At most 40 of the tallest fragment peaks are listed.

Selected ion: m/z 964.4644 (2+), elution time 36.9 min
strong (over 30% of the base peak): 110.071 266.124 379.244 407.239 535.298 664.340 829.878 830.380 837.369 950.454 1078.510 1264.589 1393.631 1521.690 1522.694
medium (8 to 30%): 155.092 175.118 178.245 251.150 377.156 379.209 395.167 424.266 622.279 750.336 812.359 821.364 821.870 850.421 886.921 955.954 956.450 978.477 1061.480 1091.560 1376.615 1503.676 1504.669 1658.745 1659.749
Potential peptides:
1) GVIHQEWQLSQNAMMR	99%
Theoretical neutral mass: 1926.9193 Da
Explained intensity: 94%
Cleavages seen: 10 of 15
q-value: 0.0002
Observed mass: 1926.914 Da
Order not fixed by the main ion series: G1-I3, N12-M15
Annotation: imm. H = 110.071; y1 = 175.118; internal IH = 251.150; internal HQ = 266.124; internal HQE-H2O = 377.156; internal IHQ = 379.209; a4 = 379.244; internal HQE = 395.167; b4 = 407.239; b5 = 535.298; y5 = 622.279; b6 = 664.340; y6 = 750.336; y13-NH3^2 = 821.364; y13-NH3^2 M+1 = 821.870; y13^2 = 829.878; y13^2 M+1 = 830.380; y7 = 837.369; b7 = 850.421; y8 = 950.454; parent-NH3^2 = 955.954; parent-NH3^2 M+1 = 956.450; b8 = 978.477; y9-NH3 = 1061.480; y9 = 1078.510; b9 = 1091.560; y10 = 1264.589; y11-NH3 = 1376.615; y11 = 1393.631; y12-H2O = 1503.676; y12-NH3 = 1504.669; y12 = 1521.690; y12 M+1 = 1522.694; y13 = 1658.745; y13 M+1 = 1659.749

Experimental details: The sample originates from Prevotella intermedia ATCC 25611 = DSM 20706. Recorded for this sample: strain: ATCC 25611; medium: brain-heart infusion and tryptic soy broth with hemin, vitamin K and cysteine; time: 24 h growth. Proteolytic enzyme: trypsin. Run on Orbitrap Fusion Lumos, fragmented with HCD.